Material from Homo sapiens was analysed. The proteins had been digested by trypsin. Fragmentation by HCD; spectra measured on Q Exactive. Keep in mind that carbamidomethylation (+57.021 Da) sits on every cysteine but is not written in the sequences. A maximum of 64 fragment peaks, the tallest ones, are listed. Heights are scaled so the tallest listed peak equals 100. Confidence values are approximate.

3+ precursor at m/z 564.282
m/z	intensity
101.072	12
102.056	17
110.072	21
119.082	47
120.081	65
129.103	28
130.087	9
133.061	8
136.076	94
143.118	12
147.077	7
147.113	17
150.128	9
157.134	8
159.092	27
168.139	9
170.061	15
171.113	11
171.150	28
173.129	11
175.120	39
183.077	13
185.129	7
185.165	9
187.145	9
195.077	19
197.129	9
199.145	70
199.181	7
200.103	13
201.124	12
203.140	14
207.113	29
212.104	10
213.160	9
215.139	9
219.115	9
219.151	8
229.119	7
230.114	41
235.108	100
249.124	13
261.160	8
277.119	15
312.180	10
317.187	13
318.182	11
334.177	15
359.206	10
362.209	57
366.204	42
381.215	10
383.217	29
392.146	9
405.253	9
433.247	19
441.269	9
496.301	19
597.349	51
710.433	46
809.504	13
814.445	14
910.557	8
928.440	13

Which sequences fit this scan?
TQFEDCTVLTIAHR
How sure: very strong, 99%
Alternatives: -

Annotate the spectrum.
m/z 101.072: Q immonium
m/z 102.056: E immonium
m/z 110.072: H immonium
m/z 120.081: F immonium
m/z 175.120: y1
m/z 212.104: b2-H2O
m/z 230.114: b2
m/z 312.180: y2
m/z 383.217: y3
m/z 392.146: int FED
m/z 405.253: y7^2
m/z 496.301: y4
m/z 597.349: y5
m/z 710.433: y6
m/z 809.504: y7
m/z 910.557: y8

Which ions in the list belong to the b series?
b2.

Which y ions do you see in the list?
y1, y2, y3, y4, y5, y6, y7 and y8.